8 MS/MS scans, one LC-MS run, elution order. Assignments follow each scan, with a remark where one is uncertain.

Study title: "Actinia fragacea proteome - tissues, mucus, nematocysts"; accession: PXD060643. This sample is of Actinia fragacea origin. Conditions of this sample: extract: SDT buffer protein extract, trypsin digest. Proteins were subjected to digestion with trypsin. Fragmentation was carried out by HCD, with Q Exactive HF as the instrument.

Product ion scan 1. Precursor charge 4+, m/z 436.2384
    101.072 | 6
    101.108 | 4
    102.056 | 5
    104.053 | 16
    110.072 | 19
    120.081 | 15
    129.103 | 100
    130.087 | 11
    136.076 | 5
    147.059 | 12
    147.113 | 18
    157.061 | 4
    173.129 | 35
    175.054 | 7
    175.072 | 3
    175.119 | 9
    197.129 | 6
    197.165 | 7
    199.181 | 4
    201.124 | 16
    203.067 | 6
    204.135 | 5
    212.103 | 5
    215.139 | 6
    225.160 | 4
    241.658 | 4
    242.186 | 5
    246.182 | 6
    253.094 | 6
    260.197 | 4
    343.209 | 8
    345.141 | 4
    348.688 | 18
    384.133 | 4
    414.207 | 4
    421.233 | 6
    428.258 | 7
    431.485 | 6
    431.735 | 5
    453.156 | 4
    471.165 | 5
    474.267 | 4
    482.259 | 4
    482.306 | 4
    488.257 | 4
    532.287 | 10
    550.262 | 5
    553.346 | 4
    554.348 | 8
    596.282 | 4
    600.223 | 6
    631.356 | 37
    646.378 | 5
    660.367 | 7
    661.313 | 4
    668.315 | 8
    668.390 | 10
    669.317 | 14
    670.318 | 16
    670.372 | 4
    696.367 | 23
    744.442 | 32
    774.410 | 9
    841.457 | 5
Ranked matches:
1. ELKEGQSKPFDHVVK isolated at M+1 (moderate)
Interpreted peaks: 101.072 Q immonium; 101.108 K immonium; 102.056 a1; 110.072 H immonium; 120.081 F immonium; 129.103 y1-18; 130.087 y1-17; 147.113 y1; 173.129 y3(2+); 215.139 a2; 241.658 y4(2+); 246.182 y2; 421.233 y7(2+); 431.485 precursor-18(4+); 431.735 precursor-17(4+); 482.259 b4-18; 482.306 y4; 596.282 int(PFDHV); 841.457 y7

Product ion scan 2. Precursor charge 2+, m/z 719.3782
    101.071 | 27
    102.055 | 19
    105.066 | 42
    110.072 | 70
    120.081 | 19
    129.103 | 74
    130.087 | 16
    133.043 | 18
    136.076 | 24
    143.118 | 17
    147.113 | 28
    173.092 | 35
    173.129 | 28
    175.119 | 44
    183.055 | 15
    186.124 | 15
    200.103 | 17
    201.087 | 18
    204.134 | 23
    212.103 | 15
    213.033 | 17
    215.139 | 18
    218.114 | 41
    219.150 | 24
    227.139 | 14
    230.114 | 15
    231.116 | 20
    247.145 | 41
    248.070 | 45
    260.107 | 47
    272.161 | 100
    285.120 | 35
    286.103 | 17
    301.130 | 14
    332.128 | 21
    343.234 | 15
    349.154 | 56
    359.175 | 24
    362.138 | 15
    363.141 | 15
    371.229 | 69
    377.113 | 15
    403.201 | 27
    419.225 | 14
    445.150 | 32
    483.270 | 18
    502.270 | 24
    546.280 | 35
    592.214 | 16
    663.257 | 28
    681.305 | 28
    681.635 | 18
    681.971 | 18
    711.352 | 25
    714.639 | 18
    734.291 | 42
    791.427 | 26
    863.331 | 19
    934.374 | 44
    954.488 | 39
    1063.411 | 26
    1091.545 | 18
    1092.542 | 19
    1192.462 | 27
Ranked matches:
1. VFVHYTGTLTNGK isolated at M+1 (high)
Calculated monoisotopic mass: 1435.7460 Da; Protein match: peptidylprolyl isomerase (LOC116296133, A0A6P8HX91)
Interpreted peaks: 110.072 H immonium; 120.081 F immonium; 129.103 y1-18; 130.087 y1-17; 136.076 Y immonium; 147.113 y1; 186.124 y2-18; 204.134 y2; 219.150 a2; 247.145 b2; 272.161 int(GTL); 419.225 y4; 483.270 b4; 546.280 y10(2+); 791.427 y8; 954.488 y9; 1091.545 y10; 1092.542 y10 isotope

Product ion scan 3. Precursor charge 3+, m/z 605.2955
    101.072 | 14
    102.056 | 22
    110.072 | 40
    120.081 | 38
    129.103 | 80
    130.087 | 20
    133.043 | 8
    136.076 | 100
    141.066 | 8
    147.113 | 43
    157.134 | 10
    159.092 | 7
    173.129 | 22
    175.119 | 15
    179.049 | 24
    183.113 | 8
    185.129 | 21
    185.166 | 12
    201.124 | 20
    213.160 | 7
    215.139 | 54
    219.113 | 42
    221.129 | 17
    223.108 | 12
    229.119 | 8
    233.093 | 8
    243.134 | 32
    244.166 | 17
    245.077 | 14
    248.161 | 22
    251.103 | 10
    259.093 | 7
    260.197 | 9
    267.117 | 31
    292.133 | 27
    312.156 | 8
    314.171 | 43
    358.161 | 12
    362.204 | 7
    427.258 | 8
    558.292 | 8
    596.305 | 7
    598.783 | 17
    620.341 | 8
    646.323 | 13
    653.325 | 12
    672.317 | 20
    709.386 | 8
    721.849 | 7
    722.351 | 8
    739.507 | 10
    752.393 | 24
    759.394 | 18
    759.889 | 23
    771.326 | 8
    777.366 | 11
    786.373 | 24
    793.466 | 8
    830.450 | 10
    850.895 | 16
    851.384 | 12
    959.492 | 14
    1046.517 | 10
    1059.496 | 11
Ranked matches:
1. LEQ[+0.9840]VFHDKEEYFTK (high)
Calculated monoisotopic mass: 1812.8570 Da; Error: +4.2 ppm; Protein match: Uncharacterized protein LOC116306176 (LOC116306176, A0A6P8J1V9)
Interpreted peaks: 102.056 E immonium; 110.072 H immonium; 120.081 F immonium; 129.103 y1-18; 130.087 y1-17; 136.076 Y immonium; 147.113 y1; 215.139 a2; 243.134 b2; 248.161 y2; 358.161 int(EQ[+0.9840]V); 558.292 y4; 598.783 y9(2+); 672.317 y10(2+); 721.849 y11(2+); 722.351 y11(2+) isotope; 777.366 y12-18(2+); 786.373 y12(2+); 850.895 y13(2+); 1059.496 y8

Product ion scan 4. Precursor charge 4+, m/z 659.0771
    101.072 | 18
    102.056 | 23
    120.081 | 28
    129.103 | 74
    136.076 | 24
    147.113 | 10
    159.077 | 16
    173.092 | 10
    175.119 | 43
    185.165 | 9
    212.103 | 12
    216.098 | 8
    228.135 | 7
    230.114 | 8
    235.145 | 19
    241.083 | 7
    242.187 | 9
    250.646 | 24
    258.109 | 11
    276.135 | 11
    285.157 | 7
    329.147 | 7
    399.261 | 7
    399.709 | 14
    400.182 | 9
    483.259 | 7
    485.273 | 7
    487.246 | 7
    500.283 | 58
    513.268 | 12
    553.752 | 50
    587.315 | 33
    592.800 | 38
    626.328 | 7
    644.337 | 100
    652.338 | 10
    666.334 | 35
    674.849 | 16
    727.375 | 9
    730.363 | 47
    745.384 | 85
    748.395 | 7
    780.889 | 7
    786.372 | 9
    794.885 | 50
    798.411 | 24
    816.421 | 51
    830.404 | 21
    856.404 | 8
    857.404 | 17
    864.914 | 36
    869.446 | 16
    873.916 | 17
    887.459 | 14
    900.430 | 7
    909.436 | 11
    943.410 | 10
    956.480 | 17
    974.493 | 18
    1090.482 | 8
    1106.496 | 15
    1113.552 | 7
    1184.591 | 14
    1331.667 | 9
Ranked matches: not identified

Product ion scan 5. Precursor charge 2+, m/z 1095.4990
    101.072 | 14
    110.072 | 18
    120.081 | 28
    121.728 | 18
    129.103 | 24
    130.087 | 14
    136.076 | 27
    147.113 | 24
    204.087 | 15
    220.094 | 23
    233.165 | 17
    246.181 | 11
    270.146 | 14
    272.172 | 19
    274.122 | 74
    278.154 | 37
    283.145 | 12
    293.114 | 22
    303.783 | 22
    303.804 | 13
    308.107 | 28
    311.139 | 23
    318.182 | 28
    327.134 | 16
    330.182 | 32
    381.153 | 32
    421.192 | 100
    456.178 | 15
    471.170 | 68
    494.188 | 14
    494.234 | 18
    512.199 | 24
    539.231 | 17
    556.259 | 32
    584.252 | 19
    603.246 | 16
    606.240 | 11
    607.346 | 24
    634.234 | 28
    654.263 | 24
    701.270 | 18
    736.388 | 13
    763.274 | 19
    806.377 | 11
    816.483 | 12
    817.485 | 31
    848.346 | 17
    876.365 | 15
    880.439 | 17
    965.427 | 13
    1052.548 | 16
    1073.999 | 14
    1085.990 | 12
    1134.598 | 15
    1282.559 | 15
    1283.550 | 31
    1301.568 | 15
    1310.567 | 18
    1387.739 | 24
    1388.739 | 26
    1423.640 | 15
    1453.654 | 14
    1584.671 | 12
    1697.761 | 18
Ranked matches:
1. [+43.0058]-EAHLC[+57.0215]ILANNC[+57.0215]DEPTYVK (high)
Calculated monoisotopic mass: 2188.9881 Da; Error: -2.1 ppm; Protein match: 40S ribosomal protein S12 (LOC116295914, A0A6P8HWH4)
Interpreted peaks: 110.072 H immonium; 129.103 y1-18; 130.087 y1-17; 136.076 Y immonium; 147.113 y1; 246.181 y2; 381.153 b3; 494.234 b4; 607.346 y5; 654.263 b5; 736.388 y6; 880.439 b7; 1310.567 y11; 1423.640 y12

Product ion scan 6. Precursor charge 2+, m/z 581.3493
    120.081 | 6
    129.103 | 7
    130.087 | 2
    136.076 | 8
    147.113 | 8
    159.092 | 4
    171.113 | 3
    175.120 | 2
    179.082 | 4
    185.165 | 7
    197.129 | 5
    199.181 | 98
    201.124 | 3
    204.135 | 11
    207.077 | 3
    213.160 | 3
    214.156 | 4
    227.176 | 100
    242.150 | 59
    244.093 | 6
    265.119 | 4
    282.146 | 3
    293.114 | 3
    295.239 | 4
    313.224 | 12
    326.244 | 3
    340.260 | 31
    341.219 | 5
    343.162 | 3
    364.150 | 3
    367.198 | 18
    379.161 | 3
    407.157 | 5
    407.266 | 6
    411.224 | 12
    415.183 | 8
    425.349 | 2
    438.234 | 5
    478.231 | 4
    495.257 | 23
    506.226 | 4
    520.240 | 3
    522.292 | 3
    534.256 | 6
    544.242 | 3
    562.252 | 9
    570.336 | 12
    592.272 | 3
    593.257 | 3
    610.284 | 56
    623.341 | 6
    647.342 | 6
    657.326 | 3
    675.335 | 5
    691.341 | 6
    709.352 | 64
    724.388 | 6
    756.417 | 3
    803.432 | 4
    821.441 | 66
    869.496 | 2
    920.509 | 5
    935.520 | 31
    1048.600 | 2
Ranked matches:
1. LLLIVN[+0.9840]GAYGK (very high)
Calculated monoisotopic mass: 1160.6805 Da; Error: +3.0 ppm; Protein match: Alanine--glyoxylate aminotransferase (LOC116301113, A0A6P8IH56)
Interpreted peaks: 129.103 y1-18; 130.087 y1-17; 136.076 Y immonium; 147.113 y1; 185.165 int(IV-28); 199.181 a2; 204.135 y2; 213.160 int(IV); 227.176 b2; 244.093 int(N[+0.9840]GA); 326.244 int(LIV); 340.260 b3; 343.162 int(VN[+0.9840]GA); 367.198 y3; 407.157 int(N[+0.9840]GAY); 438.234 y4; 478.231 y5-17; 495.257 y5; 593.257 y6-17; 610.284 y6; 709.352 y7; 935.520 y9; 1048.600 y10

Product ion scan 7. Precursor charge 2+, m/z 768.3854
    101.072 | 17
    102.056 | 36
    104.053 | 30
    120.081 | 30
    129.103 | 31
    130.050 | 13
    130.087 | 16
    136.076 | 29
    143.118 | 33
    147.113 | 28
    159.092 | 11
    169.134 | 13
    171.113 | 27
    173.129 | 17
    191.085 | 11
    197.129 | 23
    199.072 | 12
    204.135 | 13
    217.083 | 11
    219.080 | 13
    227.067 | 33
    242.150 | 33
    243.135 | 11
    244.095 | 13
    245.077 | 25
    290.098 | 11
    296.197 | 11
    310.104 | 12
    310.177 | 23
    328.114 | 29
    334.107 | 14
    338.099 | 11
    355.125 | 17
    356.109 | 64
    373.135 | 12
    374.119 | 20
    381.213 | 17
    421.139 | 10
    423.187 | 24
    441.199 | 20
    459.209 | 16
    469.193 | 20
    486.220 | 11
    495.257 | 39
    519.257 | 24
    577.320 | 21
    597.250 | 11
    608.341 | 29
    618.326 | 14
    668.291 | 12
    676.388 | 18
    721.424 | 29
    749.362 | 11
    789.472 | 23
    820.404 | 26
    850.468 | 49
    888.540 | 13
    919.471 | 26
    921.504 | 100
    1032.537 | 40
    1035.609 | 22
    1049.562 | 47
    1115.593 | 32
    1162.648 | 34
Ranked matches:
1. EN[+0.9840]ELQAELLNAYK (very high)
Calculated monoisotopic mass: 1534.7515 Da; Error: +3.1 ppm; Protein match: Major antigen-like (LOC116302485, A0A6P8ILG1)
Interpreted peaks: 101.072 Q immonium; 102.056 a1; 129.103 y1-18; 130.087 y1-17; 136.076 Y immonium; 147.113 y1; 217.083 a2; 227.067 b2-18; 242.150 int(LQ); 243.135 int(EL); 245.077 b2; 310.177 y2; 356.109 b3-18; 374.119 b3; 381.213 y3; 469.193 b4-18; 486.220 int(N[+0.9840]ELQ); 495.257 y4; 597.250 b5-18; 608.341 y5; 668.291 b6-18; 721.424 y6; 850.468 y7; 921.504 y8; 1032.537 y9-17; 1049.562 y9; 1162.648 y10

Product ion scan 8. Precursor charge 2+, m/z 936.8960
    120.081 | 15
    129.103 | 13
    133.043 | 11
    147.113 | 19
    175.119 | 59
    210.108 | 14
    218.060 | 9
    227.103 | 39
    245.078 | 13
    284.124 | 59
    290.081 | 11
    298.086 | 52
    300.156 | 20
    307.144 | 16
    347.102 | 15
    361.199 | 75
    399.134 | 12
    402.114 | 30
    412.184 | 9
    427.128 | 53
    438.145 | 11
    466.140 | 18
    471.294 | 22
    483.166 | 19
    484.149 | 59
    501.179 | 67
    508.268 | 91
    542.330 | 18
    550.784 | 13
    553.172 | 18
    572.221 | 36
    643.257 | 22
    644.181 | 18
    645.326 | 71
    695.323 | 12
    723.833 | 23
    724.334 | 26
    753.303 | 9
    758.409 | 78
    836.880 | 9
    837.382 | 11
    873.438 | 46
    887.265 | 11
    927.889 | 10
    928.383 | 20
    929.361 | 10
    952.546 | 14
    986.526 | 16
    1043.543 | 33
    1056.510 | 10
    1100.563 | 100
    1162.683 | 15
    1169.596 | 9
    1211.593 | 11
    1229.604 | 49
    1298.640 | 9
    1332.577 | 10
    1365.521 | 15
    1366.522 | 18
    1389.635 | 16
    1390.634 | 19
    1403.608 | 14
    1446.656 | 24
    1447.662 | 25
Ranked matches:
1. C[+39.9949]GPEGC[+57.0215]EGGLDLHFWR (moderate)
Interpreted peaks: 120.081 F immonium; 133.043 C(cam) immonium; 175.119 y1; 218.060 int(GC[+57.0215]); 227.103 int(PE); 284.124 int(GPE); 290.081 int(C[+57.0215]E); 298.086 b3; 347.102 int(EGC[+57.0215]); 361.199 y2; 399.134 a4; 427.128 b4; 466.140 b5-18; 484.149 b5; 508.268 y3; 550.784 y9(2+); 644.181 b6; 645.326 y4; 695.323 y11(2+); 723.833 y12(2+); 724.334 y12(2+) isotope; 758.409 y5; 836.880 y14(2+); 837.382 y14(2+) isotope; 873.438 y6; 887.265 b9; 927.889 precursor-18(2+); 928.383 precursor-17(2+); 986.526 y7; 1043.543 y8; 1100.563 y9; 1211.593 y10-18; 1229.604 y10; 1365.521 b13; 1366.522 b13 isotope; 1389.635 y11; 1390.634 y11 isotope; 1446.656 y12; 1447.662 y12 isotope